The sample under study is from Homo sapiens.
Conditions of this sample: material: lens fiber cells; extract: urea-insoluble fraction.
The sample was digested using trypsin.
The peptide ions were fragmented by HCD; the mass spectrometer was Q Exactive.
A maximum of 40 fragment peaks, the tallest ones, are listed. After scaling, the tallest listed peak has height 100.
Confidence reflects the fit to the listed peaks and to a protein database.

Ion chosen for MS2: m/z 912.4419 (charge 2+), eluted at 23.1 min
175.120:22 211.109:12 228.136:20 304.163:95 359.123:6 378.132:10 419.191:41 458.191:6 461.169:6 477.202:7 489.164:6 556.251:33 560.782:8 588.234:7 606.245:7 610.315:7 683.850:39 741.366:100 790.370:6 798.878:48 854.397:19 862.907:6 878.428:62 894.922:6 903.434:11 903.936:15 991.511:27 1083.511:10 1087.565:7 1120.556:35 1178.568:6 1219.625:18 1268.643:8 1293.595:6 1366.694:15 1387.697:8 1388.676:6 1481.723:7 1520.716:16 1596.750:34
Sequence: VQDDFVEIHGKHN(deam)ER
Confidence: very strong, 99%
Formula: C78H118N24O27; Precursor error: +5.2 ppm; Share of listed intensity explained: 93%; Backbone bonds with an ion: 13 of 14; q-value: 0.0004; Protein match: Alpha-crystallin A chain (CRYAA, P02489); Residues: 89-103; Species: Homo sapiens; Precursor neutral mass: 1822.869 Da; Stretches of unproven order: G10-K11
Peaks accounted for:
* 175.120 = y1
* 304.163 = y2
* 419.191 = y3
* 556.251 = y4
* 741.366 = y6
* 878.428 = y7
* 991.511 = y8
* 1120.556 = y9
* 560.782 = y9(2+)
* 1219.625 = y10
* 610.315 = y10(2+)
* 1366.694 = y11
* 683.850 = y11(2+)
* 1481.723 = y12
* 1596.750 = y13
* 798.878 = y13(2+)
* 862.907 = y14(2+)
* 228.136 = b2
* 458.191 = b4
* 1083.511 = b9
* 1268.643 = b11
* 1520.716 = b13
* 790.370 = y13-NH3(2+)
* 854.397 = y14-NH3(2+)
* 211.109 = b2-NH3
* 588.234 = b5-NH3
* 1388.676 = b12-NH3
* 903.434 = parent-H2O(2+)
* 903.936 = parent-NH3(2+)
* 359.123 = int QDD
* 378.132 = int DDF
* 477.202 = int DDFV